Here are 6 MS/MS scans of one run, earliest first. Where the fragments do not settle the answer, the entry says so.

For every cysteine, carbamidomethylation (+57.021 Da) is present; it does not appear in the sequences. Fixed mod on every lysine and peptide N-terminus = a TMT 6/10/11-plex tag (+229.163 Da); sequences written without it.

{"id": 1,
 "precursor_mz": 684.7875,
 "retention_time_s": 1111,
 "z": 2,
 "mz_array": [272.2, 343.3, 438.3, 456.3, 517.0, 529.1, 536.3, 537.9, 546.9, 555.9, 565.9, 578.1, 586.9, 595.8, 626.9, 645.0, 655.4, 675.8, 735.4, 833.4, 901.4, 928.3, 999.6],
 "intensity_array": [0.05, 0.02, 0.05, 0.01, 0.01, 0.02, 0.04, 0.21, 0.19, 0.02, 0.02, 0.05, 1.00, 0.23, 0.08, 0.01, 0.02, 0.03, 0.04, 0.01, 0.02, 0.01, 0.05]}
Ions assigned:
272.2,y2
536.3,y4
343.3,b1
833.4,b4
438.3,y4-H3PO4
928.3,y7-H3PO4
735.4,b4-H3PO4
999.6,b6-H3PO4
675.8,precursor-H2O++
Candidate sequences:
1) LS(ph)RS(ph)PS(ph)PR (moderate, 75%)
2) anything else (very low, 25%)
Observed mass: 1367.560 Da

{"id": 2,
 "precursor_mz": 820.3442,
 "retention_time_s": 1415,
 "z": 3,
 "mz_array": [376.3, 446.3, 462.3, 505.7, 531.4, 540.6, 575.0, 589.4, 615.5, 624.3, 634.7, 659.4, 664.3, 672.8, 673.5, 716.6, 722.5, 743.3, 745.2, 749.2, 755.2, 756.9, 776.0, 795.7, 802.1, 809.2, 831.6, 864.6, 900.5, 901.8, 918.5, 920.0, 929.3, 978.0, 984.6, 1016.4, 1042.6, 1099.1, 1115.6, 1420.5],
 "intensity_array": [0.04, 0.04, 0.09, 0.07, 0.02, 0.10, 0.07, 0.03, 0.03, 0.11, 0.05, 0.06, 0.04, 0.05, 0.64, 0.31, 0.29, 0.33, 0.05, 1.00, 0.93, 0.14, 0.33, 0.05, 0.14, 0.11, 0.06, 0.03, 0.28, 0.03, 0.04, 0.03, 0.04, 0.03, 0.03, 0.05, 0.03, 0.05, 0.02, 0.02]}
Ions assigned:
505.7,y2
634.7,y3
446.3,b2
462.3,b6++
722.5,b10++
978.0,b14++
1042.6,b15++
831.6,y5-H3PO4
1016.4,y15-H3PO4++
540.6,b8-H3PO4++
756.9,b11-H2O++
864.6,b13-H3PO4++
929.3,b14-H3PO4++
Candidate sequences:
1) TDAYSRS(ph)SS(ph)VSS(ph)QEEK (very low, 20%)
2) TDAYSRSS(ph)S(ph)VSS(ph)QEEK (very low, 20%)
3) TDAYSRS(ph)SS(ph)VS(ph)SQEEK (very low, 15%)
4) TDAYSRSS(ph)S(ph)VS(ph)SQEEK (very low, 15%)
5) anything else (very low, 30%)
Observed mass: 2458.011 Da

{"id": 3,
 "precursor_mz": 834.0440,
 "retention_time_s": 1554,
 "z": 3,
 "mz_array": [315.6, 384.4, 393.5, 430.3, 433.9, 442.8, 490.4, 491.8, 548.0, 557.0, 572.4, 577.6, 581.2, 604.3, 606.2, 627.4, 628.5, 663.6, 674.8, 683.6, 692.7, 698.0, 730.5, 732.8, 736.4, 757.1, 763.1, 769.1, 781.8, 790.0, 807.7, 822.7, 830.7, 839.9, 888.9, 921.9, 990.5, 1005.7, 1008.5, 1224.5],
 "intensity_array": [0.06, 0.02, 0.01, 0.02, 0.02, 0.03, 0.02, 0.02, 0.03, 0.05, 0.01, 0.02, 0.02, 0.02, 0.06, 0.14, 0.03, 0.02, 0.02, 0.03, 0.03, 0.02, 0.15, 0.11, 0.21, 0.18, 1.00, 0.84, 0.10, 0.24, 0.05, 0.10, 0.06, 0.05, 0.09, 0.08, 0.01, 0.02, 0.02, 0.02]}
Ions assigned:
491.8,y6++
606.2,y8++
888.9,y13++
1008.5,b7
557.0,y8-H3PO4++
698.0,y10-H3PO4++
627.4,b4-H3PO4
781.8,y11-NH3++ or y11-H2O++
628.5,b4-H3PO4 isotope
Candidate sequences:
1) AEQS(ph)PVSS(ph)DVEVSS(ph)PKR (low, 50%)
2) AEQS(ph)PVSS(ph)DVEVS(ph)SPKR (very low, 25%)
3) AEQS(ph)PVS(ph)SDVEVSS(ph)PKR (very low, 15%)
From protein: Zinc finger protein 423 (ZNF423, Q2M1K9) | Location: 601-617 | Organism: Homo sapiens | Observed mass: 2499.110 Da

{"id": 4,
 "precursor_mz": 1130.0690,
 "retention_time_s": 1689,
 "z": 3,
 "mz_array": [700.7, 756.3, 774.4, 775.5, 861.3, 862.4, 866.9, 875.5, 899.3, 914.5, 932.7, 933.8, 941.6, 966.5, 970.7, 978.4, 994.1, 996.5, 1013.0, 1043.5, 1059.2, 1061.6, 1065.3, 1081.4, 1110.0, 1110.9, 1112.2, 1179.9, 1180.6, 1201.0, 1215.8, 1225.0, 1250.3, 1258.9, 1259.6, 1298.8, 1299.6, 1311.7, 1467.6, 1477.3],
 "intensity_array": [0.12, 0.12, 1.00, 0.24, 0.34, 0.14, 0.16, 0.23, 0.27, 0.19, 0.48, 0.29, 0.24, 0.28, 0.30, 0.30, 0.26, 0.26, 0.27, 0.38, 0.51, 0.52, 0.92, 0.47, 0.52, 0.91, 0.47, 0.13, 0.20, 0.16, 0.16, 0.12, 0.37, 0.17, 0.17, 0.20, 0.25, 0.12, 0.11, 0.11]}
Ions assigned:
774.4,y7
861.3,y8
932.7,y9
1061.6,y10
1311.7,y12
875.5,b5
1467.6,b9
914.5,y9-H2O
1179.9,b17-H3PO4++
1215.8,b18-H3PO4++
775.5,y7 isotope
862.4,y8 isotope
933.8,y9 isotope
Candidate sequences:
1) HDYDDS(ph)S(ph)EEQS(ph)AEDSYEASPGSETQR (very low, 25%)
2) HDYDDS(ph)S(ph)EEQSAEDS(ph)YEASPGSETQR (very low, 20%)
3) HDYDDSS(ph)EEQS(ph)AEDS(ph)YEASPGSETQR (very low, 5%)
4) HDYDDS(ph)SEEQS(ph)AEDS(ph)YEASPGSETQR (very low, 5%)
5) anything else (low, 45%)
Observed mass: 3387.185 Da

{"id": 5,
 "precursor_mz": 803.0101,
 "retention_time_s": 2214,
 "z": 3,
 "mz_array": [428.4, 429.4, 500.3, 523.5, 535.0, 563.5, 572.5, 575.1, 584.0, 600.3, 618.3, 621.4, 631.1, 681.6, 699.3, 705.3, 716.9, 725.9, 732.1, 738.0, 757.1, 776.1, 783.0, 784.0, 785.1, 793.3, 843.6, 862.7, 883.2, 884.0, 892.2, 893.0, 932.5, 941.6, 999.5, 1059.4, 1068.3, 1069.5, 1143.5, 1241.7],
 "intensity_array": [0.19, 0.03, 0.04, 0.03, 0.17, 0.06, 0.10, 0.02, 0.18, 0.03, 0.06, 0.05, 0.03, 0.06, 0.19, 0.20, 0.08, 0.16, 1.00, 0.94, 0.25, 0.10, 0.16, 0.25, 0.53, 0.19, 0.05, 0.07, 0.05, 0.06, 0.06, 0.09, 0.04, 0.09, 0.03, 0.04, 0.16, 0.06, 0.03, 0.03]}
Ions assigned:
428.4,y4
1241.7,y11
621.4,y11++
618.3,b4
862.7,b6
999.5,b7
500.3,b7++
1143.5,y11-H3PO4
535.0,b8-H3PO4++
941.6,b15-H3PO4++
1068.3,b18-H3PO4++
572.5,y11-H3PO4++ or y10++
429.4,y4 isotope
Candidate sequences:
1) AMVSPFHS(ph)PPST(ph)PSS(ph)PGVR (very low, 30%)
2) AMVSPFHS(ph)PPS(ph)T(ph)PSSPGVR (very low, 30%)
3) AMVSPFHS(ph)PPS(ph)TPSS(ph)PGVR (very low, 10%)
4) AMVSPFHS(ph)PPSTPS(ph)S(ph)PGVR (very low, 10%)
5) anything else (very low, 20%)
Observed mass: 2406.008 Da

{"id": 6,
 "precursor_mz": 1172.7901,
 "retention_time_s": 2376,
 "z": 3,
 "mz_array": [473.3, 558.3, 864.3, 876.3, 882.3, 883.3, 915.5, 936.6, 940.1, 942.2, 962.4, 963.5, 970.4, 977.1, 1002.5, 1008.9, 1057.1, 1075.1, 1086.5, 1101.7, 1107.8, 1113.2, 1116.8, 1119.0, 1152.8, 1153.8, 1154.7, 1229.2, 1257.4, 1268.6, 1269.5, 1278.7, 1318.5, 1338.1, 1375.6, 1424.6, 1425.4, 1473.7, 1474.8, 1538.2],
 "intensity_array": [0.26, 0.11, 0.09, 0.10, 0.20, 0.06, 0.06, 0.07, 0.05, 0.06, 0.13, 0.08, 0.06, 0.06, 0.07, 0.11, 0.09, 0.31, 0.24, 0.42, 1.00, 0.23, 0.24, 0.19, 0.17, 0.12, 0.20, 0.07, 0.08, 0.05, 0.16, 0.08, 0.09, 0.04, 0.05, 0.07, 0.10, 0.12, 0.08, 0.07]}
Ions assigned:
473.3,y2
558.3,y7++
1057.1,y14++
1269.5,y17++
1375.6,y19++
882.3,b6
1257.4,b9
864.3,b6-H2O
1119.0,b16-H2O++
1152.8,b17-H3PO4++
1473.7,b22-H3PO4++ or b11-H3PO4
883.3,b6 isotope
Candidate sequences:
1) DGDSYDPYDFS(ph)DT(ph)EEEM(ox)PQVHT(ph)PK (low, 60%)
2) DGDS(ph)YDPYDFS(ph)DTEEEM(ox)PQVHT(ph)PK (very low, 5%)
3) DGDS(ph)YDPY(ph)DFSDTEEEM(ox)PQVHT(ph)PK (very low, 5%)
4) anything else (very low, 30%)
Observed mass: 3515.348 Da

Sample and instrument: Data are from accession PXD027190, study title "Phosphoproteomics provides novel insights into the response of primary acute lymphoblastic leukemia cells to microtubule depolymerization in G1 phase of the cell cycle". The analysed material came from Homo sapiens. For digestion, trypsin was used. Data acquired on Orbitrap Fusion Lumos. Expect fragment mass errors of up to 0.5 m/z.